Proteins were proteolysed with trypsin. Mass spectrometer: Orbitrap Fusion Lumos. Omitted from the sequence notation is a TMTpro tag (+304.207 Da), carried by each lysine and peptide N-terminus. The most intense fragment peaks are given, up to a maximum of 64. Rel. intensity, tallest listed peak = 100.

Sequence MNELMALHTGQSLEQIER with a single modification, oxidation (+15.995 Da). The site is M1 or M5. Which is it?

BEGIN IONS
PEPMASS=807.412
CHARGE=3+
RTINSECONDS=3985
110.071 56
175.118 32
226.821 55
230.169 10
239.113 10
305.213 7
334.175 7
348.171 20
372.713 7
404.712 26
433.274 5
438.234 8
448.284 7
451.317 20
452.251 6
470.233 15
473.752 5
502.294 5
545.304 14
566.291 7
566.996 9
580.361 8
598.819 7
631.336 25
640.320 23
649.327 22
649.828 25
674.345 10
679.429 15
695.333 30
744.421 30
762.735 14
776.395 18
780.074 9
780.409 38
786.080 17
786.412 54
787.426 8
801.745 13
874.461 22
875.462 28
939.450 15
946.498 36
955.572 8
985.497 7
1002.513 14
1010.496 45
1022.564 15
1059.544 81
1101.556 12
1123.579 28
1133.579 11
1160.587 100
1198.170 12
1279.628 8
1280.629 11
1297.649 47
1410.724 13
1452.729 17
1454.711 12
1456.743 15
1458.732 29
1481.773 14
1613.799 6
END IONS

On the basis of b1 at 452.251, b2 at 566.291 and b3 at 695.333, the site that fits is M1, not M5. The position is M1, as in M[Oxidation]NELMALHTGQSLEQIER.

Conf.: 0.99
Fragment ions: 175.118 -> y1, 545.304 -> y4, 674.345 -> y5, 787.426 -> y6, 874.461 -> y7, 1002.513 -> y8, 1059.544 -> y9, 1160.587 -> y10, 1297.649 -> y11, 649.327 -> y11++, 1410.724 -> y12, 1481.773 -> y13, 452.251 -> b1, 566.291 -> b2, 695.333 -> b3, 939.450 -> b5, 1010.496 -> b6, 1123.579 -> b7, 985.497 -> y8-NH3, 1279.628 -> y11-H2O, 1280.629 -> y11-NH3, 640.320 -> y11-H2O++, 502.294 -> b2-CH4SO, 631.336 -> b3-CH4SO, 744.421 -> b4-CH4SO, 875.462 -> b5-CH4SO, 946.498 -> b6-CH4SO, 786.080 -> parent-CH4SO+++, 239.113 -> int(HT), 110.071 -> imm H, 305.213 -> cleaved tag, 649.828 -> y11++ iso1